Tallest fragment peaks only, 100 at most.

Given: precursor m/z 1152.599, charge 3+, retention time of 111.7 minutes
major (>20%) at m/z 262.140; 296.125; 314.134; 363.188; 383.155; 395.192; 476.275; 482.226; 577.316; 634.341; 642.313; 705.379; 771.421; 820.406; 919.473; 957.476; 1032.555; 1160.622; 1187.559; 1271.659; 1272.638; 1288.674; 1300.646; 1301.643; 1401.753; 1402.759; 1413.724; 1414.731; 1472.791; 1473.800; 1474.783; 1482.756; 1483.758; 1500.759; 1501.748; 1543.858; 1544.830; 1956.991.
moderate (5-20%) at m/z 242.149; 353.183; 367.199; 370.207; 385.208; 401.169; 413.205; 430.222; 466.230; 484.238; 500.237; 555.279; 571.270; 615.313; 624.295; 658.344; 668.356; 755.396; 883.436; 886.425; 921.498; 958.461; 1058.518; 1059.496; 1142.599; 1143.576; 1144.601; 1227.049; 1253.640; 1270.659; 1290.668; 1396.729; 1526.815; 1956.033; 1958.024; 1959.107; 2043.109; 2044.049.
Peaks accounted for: 262.14 -> y2 +DK, 363.19 -> y3 +T, 476.28 -> y4 +L, 577.32 -> y5 +T, 634.34 -> y6 +G, 705.38 -> y7 +A, 820.41 -> y8 +D, 919.47 -> y9 +V, 1032.56 -> y10 +L, 1160.62 -> y11 +Q, 1288.67 -> y12 +Q, 1401.75 -> y13 +L, 1472.79 -> y14 +A, 1543.86 -> y15 +A, 1956.03 -> y19, 886.43 -> b8, 957.48 -> b9 +A, 1058.52 -> b10 +T, 1187.56 -> b11 +E, 1300.65 -> b12 +L, 1413.72 -> b13 +I, 1500.76 -> b14 +S, 1142.60 -> y11-H2O, 1143.58 -> y11-NH3, 1270.66 -> y12-H2O, 1271.66 -> y12-NH3, 1526.82 -> y15-NH3, 642.31 -> b12-NH3^2+, 1482.76 -> b14-H2O, 1272.64 -> a12, 242.15 -> internal LQ, 296.13 -> internal SPE-H2O, 314.13 -> internal SPE, 370.21 -> internal LQQ, 401.17 -> internal SPES, 413.21 -> internal PESV, 484.24 -> internal PESVA, 555.28 -> internal PESVAA, 1301.64 -> b12 13C, 1402.76 -> y13 13C, 1414.73 -> b13 13C, 1473.80 -> y14 13C, 1483.76 -> b14-H2O 13C
Leading candidate: IANSQEKDATELISPESVAALQQLVDAGTLTDK
Match confidence: very strong
Theoretical neutral mass: 3454.7679 Da
Intensity explained: 75%
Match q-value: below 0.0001
Precursor neutral mass: 3454.775 Da
Stretches of unproven order: I1-D8, P15-V18, D32-K33

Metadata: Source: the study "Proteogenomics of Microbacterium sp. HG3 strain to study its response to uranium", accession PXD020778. The sample was obtained from Microbacterium sp. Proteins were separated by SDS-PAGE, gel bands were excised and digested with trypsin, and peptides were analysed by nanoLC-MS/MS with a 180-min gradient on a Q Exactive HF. Recorded for this sample: strain: HG3. The enzyme used for digestion was trypsin. Data acquired on Q Exactive HF.